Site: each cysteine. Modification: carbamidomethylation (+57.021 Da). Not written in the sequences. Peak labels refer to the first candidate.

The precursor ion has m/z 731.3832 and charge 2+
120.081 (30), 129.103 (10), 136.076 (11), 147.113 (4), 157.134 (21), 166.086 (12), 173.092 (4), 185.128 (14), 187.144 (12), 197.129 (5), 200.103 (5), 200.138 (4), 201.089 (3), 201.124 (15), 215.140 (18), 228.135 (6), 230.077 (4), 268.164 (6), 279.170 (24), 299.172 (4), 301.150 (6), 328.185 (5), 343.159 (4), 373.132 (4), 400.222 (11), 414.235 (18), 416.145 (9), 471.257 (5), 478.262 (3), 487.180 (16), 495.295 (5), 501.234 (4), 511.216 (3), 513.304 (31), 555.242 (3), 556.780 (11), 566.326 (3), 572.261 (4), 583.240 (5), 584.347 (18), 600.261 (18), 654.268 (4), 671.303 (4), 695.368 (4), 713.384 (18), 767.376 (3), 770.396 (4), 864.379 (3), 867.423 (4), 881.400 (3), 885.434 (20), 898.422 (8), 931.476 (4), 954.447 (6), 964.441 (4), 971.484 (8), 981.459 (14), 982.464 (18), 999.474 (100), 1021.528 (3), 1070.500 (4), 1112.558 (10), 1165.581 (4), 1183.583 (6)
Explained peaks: y1 (166.086), y2 (279.170), b2 (215.140), b4 (414.235), b5 (513.304), b7 (713.384), b9 (885.434), b10 (999.474), b11 (1112.558), b2-H2O (197.129), b3-H2O (268.164), b5-H2O (495.295), b6-H2O (566.326), b7-H2O (695.368), b9-H2O (867.423), b10-H2O (981.459), b12-H2O (1165.581), a2 (187.144), a10 (971.484), IA-CO internal (157.134), TA internal (173.092), IA internal (185.128), AQ internal (200.103), QV-CO internal (200.138), AE internal (201.089), QV internal (228.135), DN internal (230.077), AQV internal (299.172), TAQ internal (301.150), DNI internal (343.159), TAQV internal (400.222), EGDN internal (416.145), immonium F (120.081)
Candidate peptides:
1. ITAQVAEGDNIAIF (0.99)
Mods: none; Share of listed intensity explained: 68%; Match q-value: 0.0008; Protein's organism: Verticillium dahliae; Neutral mass: 1460.752 Da; Residues the ladder does not order: I1-T2, A3-Q4, A6-E7, G8-D9

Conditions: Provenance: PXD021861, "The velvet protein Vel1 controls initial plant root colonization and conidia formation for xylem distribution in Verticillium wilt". The specimen is from Verticillium dahliae JR2. The sample: strain: JR2; material: mycelium; medium: potato dextrose medium; time: 72 h growth; extract: GFP-Trap affinity pull-down. The proteins were cleaved with trypsin. Mass spectrometer: Q Exactive HF. Where isotope peaks gave a fragment's charge, it was converted to its singly charged m/z.